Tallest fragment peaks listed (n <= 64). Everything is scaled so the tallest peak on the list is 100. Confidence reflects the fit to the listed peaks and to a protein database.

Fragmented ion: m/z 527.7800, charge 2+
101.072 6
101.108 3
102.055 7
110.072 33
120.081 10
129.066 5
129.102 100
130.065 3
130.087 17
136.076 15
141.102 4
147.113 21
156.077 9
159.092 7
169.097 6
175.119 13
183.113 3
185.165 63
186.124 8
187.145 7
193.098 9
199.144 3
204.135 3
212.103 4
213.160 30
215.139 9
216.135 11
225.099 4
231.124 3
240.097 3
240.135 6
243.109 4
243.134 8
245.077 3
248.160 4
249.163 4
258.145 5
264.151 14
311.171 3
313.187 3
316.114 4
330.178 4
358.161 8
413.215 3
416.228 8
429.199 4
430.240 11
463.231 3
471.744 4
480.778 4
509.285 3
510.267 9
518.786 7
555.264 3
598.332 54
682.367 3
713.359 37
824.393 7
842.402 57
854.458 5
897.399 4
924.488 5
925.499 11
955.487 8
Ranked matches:
1) VLEDAPPGTR (prob. 99%)
Chemical formula: C45H75N13O16 | Calculated monoisotopic mass: 1053.5455 Da | Share of listed intensity explained: 49% | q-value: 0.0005 | Neutral mass: 1053.545 Da | Order taken from the database: P7-T9
Ions assigned: [(175.119, "y1+"), (430.240, "y4+"), (264.151, "y5++"), (598.332, "y6+"), (713.359, "y7+"), (842.402, "y8+"), (955.487, "y9+"), (213.160, "b2+"), (413.215, "y4-NH3+"), (509.285, "y5-H2O+"), (510.267, "y5-NH3+"), (824.393, "y8-H2O+"), (185.165, "a2+"), (141.102, "int. AP-CO"), (169.097, "int. AP"), (215.139, "int. LE-CO"), (243.134, "int. LE"), (245.077, "int. ED"), (316.114, "int. EDA"), (358.161, "int. LED"), (429.199, "int. LEDA"), (102.055, "Imm-E")]

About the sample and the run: The peptides come from proteins digested with trypsin. The data come from Q Exactive HF-X.